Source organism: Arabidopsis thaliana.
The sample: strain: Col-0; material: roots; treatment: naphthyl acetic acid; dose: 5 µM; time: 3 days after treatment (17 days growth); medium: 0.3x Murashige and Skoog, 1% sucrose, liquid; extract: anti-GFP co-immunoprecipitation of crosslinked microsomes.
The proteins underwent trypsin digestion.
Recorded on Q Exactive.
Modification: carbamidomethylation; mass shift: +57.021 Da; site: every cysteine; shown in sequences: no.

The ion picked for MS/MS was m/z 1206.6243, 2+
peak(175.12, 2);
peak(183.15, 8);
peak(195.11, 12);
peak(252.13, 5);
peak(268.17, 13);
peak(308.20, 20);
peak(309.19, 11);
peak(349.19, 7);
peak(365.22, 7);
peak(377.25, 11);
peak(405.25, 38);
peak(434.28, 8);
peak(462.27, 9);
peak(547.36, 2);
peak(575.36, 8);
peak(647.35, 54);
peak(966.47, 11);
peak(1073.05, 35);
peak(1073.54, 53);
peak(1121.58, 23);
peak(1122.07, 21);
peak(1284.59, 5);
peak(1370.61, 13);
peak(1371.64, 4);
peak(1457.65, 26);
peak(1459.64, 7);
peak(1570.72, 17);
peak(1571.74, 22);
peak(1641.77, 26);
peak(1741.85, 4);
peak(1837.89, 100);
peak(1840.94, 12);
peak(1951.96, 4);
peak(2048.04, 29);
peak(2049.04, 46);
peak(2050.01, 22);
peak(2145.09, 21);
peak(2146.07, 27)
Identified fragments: 175.12 y1, 195.11 int PP, 252.13 int GPP, 268.17 b3, 308.20 int PPL, 349.19 y3, 365.22 b4, 405.25 int PPPL, 434.28 a5, 462.27 b5, 547.36 a6, 575.36 b6, 647.35 y6, 966.47 y9, 1073.05 y21++, 1073.54 y21++ M+1, 1121.58 y22++, 1370.61 y13, 1457.65 y14, 1570.72 y15, 1571.74 y15 M+1, 1641.77 y16, 1837.89 y18, 2048.04 y20, 2049.04 y20 M+1, 2145.09 y21
Sequence: IGPPPLPVALSSSTEFGDNALSSR - 99%
Modified residues: none
Molecular formula: C106H170N28O36
Calculated monoisotopic mass: 2411.2333 Da
Intensity explained: 82%
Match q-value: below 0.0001
Protein match: RHOMBOID-like protein 3 (RBL3, Q9LYP1)
Protein's organism: Arabidopsis thaliana
Precursor neutral mass: 2411.234 Da